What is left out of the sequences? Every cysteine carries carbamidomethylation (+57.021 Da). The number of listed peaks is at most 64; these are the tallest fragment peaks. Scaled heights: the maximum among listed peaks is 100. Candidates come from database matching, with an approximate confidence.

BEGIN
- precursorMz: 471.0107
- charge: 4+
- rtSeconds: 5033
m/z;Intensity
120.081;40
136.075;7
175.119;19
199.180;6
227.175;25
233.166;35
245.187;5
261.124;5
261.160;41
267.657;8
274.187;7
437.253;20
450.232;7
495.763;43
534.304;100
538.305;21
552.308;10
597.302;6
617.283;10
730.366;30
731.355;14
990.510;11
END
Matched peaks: 175.119 is y1 +R, 274.187 is y2 +V, 437.253 is y3 +Y, 534.304 is y4 +P, 267.657 is y4(2+), 261.160 is b2 +LF, 990.510 is b8, 495.763 is b8(2+), 552.308 is b9(2+) +I, 233.166 is a2, 199.180 is internal IL-28, 227.175 is internal IL, 261.124 is internal PY, 120.081 is F immonium, 136.075 is Y immonium
ID: LFILNHHDILMPYVR
Posterior probability: 99%
Mods: none; Chemical formula: C89H137N23O20S; Calculated mass: 1880.0131 Da; Bond coverage: 7 of 14; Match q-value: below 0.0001; Measured neutral mass: 1880.014 Da

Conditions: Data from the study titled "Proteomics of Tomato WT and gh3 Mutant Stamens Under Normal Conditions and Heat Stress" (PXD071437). Taxon: Solanum lycopersicum. Recorded for this sample: strain: Micro-Tom; material: stamens from 10 mm floral buds. Peptides were produced with trypsin as the protease. Acquired on Q Exactive.